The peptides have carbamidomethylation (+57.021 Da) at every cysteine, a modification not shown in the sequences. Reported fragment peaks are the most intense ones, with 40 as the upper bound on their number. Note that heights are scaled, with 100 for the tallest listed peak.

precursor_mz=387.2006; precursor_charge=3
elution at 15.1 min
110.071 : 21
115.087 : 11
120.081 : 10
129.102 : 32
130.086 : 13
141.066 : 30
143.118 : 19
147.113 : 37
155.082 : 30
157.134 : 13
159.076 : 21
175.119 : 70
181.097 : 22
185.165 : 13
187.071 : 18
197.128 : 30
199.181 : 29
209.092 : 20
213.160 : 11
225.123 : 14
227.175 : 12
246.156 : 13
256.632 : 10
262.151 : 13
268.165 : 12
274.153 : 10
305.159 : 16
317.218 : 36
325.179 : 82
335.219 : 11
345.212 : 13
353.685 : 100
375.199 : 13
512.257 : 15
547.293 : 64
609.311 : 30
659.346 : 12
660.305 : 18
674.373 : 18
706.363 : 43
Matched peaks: 175.119 y1; 246.156 y2; 375.199 y3; 512.257 y4; 256.632 y4^2; 609.311 y5; 305.159 y5^2; 706.363 y6; 353.685 y6^2; 325.179 y9^3; 187.071 b2; 159.076 a2; 268.165 internal-PGL; 110.071 immonium H
Ranked matches:
#1 ADPGLPPHEAR (very strong)
Molecular formula: C50H78N16O16
Explained intensity: 46%
Bonds covered: 7 of 10
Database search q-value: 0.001
Precursor neutral mass: 1158.580 Da
Termini: one end was not made by the enzyme
Order not fixed by the main ion series: A1-D2, P3-L5

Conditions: Proteolysis: trypsin. Fragmentation by HCD; spectra measured on Orbitrap Exploris 480.